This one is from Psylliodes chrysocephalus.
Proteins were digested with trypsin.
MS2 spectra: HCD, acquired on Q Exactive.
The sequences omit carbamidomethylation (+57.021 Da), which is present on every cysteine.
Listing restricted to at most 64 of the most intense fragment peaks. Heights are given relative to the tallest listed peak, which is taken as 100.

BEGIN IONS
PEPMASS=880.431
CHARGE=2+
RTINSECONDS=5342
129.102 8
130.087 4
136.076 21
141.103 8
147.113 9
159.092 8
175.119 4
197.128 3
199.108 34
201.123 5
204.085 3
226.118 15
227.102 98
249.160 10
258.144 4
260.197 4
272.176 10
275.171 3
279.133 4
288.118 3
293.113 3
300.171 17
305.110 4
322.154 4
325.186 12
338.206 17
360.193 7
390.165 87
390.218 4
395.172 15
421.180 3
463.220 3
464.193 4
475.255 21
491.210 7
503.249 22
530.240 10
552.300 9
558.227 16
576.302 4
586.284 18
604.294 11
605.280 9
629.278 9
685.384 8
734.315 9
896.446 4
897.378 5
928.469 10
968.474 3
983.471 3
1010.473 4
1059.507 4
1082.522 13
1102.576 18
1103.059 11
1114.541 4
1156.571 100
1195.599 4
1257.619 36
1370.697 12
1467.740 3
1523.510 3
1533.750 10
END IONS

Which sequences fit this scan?
PEYLTPMTFQEYLK (high)

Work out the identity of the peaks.
y1-H2O = 129.102, y1-NH3 = 130.087, immonium Y = 136.076, y1 = 147.113, a2 = 199.108, b2 = 227.102, y2 = 260.197, int EY = 293.113, b3 = 390.165, a4 = 475.255, b4 = 503.249, y4 = 552.300, a5 = 576.302, b5-H2O = 586.284, b5 = 604.294, int PMTFQE = 734.315, y7 = 928.469, y8 = 1059.507, y9 = 1156.571, y10 = 1257.619, y11 = 1370.697, y12 = 1533.750

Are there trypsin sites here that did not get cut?
No, none.

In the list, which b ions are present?
b2, b3, b4 and b5.

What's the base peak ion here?
What appears at m/z 1156.571 is y9, namely the last 9 residues (PMTFQEYLK), charge 1+.

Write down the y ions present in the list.
y1, y2, y4, y7, y8, y9, y10, y11 and y12.